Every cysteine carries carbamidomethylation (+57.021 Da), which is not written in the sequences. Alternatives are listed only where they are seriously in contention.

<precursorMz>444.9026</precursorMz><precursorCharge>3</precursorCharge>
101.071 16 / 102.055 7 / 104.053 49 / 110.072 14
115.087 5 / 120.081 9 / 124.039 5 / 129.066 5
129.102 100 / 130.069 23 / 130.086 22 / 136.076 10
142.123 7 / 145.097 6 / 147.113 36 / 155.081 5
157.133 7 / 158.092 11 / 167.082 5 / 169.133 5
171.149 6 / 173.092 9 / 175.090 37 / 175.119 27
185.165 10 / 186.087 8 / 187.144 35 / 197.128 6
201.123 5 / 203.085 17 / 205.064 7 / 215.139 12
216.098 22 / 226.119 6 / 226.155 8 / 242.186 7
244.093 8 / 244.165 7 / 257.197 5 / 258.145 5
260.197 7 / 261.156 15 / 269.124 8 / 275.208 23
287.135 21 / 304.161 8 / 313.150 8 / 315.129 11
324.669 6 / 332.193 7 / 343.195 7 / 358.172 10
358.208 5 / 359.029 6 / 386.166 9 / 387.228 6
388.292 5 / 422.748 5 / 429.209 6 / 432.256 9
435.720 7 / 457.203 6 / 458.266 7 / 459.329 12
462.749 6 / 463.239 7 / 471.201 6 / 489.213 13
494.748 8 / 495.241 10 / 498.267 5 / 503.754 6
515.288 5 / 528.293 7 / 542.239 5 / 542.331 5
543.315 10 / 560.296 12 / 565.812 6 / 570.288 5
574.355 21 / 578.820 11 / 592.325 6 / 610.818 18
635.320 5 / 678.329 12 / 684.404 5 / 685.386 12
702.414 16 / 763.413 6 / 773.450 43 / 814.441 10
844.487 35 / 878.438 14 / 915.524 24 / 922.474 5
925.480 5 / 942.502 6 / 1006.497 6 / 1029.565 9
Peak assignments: 147.113 [y1], 275.208 [y2], 388.292 [y3], 459.329 [y4], 574.355 [y5], 702.414 [y6], 773.450 [y7], 387.228 [y7(2+)], 844.487 [y8], 422.748 [y8(2+)], 915.524 [y9], 458.266 [y9(2+)], 1029.565 [y10], 515.288 [y10(2+)], 565.812 [y11(2+)], 203.085 [b2], 489.213 [b5], 129.102 [y1-H2O], 130.086 [y1-NH3], 257.197 [y2-H2O], 685.386 [y6-NH3], 343.195 [y6-NH3(2+)], 592.325 [y12-H2O(2+)], 471.201 [b5-H2O], 542.239 [b6-H2O], 175.090 [a2], 269.124 [int(ATN-H2O)], 287.135 [int(ATN)], 315.129 [int(AQN(+0.98))], 358.172 [int(ATNA)], 386.166 [int(AAQN(+0.98))], 101.071 [Q immonium], 104.053 [M immonium]
Proposed peptides:
#1 MATNAAAQN(+0.98)AIKK - 0.99
Mods: deamidation on N9; Chemical formula: C55H97N17O19S; Backbone bonds with an ion: 11 of 12; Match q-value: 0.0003; Protein: Talin-1 (TLN1, Q9Y490); Location: 899-911; Taxon: Homo sapiens

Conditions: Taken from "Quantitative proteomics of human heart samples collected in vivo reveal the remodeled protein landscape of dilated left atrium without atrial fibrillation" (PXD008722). Taxon: Homo sapiens. Conditions of this sample: material: right atrium biopsy; clinical group: mitral valve regurgitation; fraction: 10. Peptides were generated by digestion with trypsin. MS/MS on Q Exactive, fragmentation by HCD.